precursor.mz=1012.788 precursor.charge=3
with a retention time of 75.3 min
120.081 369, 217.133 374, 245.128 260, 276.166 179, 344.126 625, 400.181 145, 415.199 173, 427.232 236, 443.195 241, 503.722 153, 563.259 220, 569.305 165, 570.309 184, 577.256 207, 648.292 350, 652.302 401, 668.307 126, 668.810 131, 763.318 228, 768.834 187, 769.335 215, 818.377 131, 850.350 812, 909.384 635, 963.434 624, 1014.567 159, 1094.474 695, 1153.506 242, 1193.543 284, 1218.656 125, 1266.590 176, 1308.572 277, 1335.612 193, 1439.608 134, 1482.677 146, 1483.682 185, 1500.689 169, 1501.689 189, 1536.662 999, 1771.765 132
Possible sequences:
  ASIHQDPC(+57.02)PFLSFPMDVMLSDNEETR (confidence 0.99)
Modified residues: carbamidomethylation on C8 | Formula: C130H198N34O44S3 | Calculated monoisotopic mass: 3035.3463 Da | Cleavages seen: 15 of 25 | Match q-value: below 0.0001 | Source protein: Uncharacterized protein LOC116290231 (LOC116290231, A0A6P8HK77) | Residues: 485-510 | Residues whose order the peaks leave open: A1-D6, P7-C8, S12-F13, N22-E24, T25-R26
Ion assignments:
- 1536.662: y13
- 850.350: y7
- 1094.474: y9
- 909.384: b8
- 344.126: internal-PMD
- 963.434: y8
- 652.302: b6
- 217.133: internal-PF-CO
- 120.081: immonium F
- 648.292: y5
- 1193.543: y10
- 1308.572: y11
- 245.128: internal-PF
- 1153.506: b10
- 443.195: internal-PMDV
- 763.318: y6
- 769.335: y13²⁺ isotope
- 577.256: b10²⁺
- 1335.612: b12-H2O
- 1501.689: b13 isotope
- 768.834: y13²⁺
- 1483.682: b13-H2O isotope
- 276.166: y2
- 1266.590: b11
- 1500.689: b13
- 503.722: b9²⁺
- 1482.677: b13-H2O
- 1439.608: y12
- 668.810: b12-H2O²⁺ isotope
- 668.307: b12-H2O²⁺

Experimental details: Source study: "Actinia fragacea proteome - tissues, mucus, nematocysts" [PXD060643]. Sampled organism(s): Actinia fragacea. Sample conditions: material: nematocysts; extract: SDT buffer protein extract, trypsin digest. Enzyme: trypsin. MS/MS acquired on Q Exactive HF.